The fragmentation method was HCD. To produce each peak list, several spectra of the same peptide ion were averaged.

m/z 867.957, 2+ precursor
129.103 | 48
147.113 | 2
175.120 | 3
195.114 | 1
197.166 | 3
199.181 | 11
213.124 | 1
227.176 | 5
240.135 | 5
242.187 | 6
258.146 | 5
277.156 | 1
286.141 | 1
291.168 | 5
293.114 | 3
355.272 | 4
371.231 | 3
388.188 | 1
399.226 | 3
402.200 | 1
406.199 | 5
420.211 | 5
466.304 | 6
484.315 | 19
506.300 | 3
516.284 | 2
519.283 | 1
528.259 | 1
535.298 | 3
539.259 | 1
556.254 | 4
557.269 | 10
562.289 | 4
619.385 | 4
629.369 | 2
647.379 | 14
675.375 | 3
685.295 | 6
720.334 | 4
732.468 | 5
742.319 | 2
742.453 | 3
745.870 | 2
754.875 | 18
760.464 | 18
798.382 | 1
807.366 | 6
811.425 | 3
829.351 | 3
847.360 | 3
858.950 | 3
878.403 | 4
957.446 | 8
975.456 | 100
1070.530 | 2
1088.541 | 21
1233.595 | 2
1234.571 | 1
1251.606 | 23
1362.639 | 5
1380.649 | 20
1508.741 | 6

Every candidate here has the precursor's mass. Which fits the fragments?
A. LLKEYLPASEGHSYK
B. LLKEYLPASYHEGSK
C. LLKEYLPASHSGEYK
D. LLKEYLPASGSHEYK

Answer: B
Matching the b and y ions to the spectrum gives 16 for A, 19 for B, 16 for C and 16 for D.

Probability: 99%
Peak identities: y1-H2O at 129.103 | y1 at 147.113 | a2 at 199.181 | b2 at 227.176 | internal-KE-H2O at 240.135 | internal-LK at 242.187 | internal-KE at 258.146 | internal-YL at 277.156 | y3 at 291.168 | internal-EY at 293.114 | b3 at 355.272 | internal-LKE at 371.231 | internal-EYL-H2O at 388.188 | y4-H2O at 402.200 | internal-EYL at 406.199 | y4 at 420.211 | b4-H2O at 466.304 | b4 at 484.315 | y5-H2O at 539.259 | internal-PASYH at 556.254 | y5 at 557.269 | a5 at 619.385 | b5-H2O at 629.369 | b5 at 647.379 | internal-PASYHE at 685.295 | y6 at 720.334 | a6 at 732.468 | b6-H2O at 742.453 | y13-H2O(2+) at 745.870 | y13(2+) at 754.875 | b6 at 760.464 | y7 at 807.366 | y14(2+) at 811.425 | parent-H2O(2+) at 858.950 | y8 at 878.403 | y9-H2O at 957.446 | y9 at 975.456 | y10-H2O at 1070.530 | y10 at 1088.541 | y11-H2O at 1233.595 | y11-NH3 at 1234.571 | y11 at 1251.606 | y12-H2O at 1362.639 | y12 at 1380.649 | y13 at 1508.741